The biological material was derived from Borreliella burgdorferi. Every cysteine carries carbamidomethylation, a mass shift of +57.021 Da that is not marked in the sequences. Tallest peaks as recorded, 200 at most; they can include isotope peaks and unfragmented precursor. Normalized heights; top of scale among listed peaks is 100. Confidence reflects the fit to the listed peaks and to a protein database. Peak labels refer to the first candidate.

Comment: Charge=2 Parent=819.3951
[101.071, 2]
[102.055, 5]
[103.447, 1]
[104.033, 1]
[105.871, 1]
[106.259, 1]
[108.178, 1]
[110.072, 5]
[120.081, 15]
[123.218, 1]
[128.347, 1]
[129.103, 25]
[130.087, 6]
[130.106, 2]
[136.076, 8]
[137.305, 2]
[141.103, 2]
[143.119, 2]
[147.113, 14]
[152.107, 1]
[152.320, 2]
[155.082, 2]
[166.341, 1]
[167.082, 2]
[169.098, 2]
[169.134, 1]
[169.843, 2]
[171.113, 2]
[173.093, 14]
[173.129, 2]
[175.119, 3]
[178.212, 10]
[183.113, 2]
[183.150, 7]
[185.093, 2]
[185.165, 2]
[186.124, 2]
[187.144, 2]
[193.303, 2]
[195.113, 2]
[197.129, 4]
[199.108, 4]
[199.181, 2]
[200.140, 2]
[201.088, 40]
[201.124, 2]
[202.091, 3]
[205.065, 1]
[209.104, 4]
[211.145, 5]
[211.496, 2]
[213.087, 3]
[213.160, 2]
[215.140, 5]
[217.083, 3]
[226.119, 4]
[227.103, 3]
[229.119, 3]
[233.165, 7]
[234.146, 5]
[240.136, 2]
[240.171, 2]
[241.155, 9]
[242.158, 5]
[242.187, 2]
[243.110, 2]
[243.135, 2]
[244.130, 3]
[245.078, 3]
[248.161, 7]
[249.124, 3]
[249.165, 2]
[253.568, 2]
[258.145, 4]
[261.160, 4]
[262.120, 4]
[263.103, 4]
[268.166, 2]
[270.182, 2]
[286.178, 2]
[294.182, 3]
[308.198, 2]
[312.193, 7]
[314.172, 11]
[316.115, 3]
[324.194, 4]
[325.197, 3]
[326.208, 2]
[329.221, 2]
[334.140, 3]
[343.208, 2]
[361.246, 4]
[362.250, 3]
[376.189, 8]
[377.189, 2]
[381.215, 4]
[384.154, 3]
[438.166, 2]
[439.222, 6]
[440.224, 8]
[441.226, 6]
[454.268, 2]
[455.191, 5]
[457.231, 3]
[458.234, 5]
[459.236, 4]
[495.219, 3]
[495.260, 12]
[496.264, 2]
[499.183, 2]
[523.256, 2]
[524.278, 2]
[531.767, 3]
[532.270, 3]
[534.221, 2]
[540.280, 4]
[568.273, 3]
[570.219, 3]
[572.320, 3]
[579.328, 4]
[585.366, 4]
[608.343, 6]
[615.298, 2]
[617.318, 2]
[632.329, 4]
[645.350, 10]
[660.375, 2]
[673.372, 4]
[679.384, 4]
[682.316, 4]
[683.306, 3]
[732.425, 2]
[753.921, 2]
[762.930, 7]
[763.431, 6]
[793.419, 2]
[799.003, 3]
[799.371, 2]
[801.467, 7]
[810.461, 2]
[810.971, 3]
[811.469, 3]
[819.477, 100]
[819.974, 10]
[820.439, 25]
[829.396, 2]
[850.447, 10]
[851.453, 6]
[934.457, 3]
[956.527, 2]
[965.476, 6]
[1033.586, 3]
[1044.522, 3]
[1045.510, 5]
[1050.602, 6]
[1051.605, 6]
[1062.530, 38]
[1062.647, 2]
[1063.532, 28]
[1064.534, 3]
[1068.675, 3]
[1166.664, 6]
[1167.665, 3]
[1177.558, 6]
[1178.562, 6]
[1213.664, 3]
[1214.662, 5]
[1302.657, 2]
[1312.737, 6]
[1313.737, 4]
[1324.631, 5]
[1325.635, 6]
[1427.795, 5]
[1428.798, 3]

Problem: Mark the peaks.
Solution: 147.113: y1; 234.146: y2; 381.215: y3; 495.260: y4; 608.343: y5; 679.384: y6; 793.419: y7; 850.447: y8; 965.476: y9; 1062.530: y10; 531.767: y10^2; 1177.558: y11; 1324.631: y12; 201.088: b2; 314.172: b3; 129.103: y1-H2O; 130.087: y1-NH3; 1044.522: y10-H2O; 1045.510: y10-NH3; 523.256: y10-NH3^2; 173.093: a2; 286.178: a3; 243.110: int. GNA; 376.189: int. IFN[Deamidated]; 384.154: int. PN[Deamidated]GN; 455.191: int. PN[Deamidated]GNA; 568.273: int. PN[Deamidated]GNAL; 102.055: immonium E; 120.081: immonium F; 130.106: y1-H2O iso1; 202.091: b2 iso1; 377.189: int. IFN[Deamidated] iso1; 496.264: y4 iso1; 532.270: y10^2 iso1; 851.453: y8 iso1; 1063.532: y10 iso1; 1064.534: y10 iso2; 1178.562: y11 iso1; 1325.635: y12 iso1

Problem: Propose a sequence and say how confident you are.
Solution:
1. AEIFN[Deamidated]PN[Deamidated]GNALNFSK [0.99]

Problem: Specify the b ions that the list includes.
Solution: b2 and b3.

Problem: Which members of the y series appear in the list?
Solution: y1, y2, y3, y4, y5, y6, y7, y8, y9, y10, y11 and y12.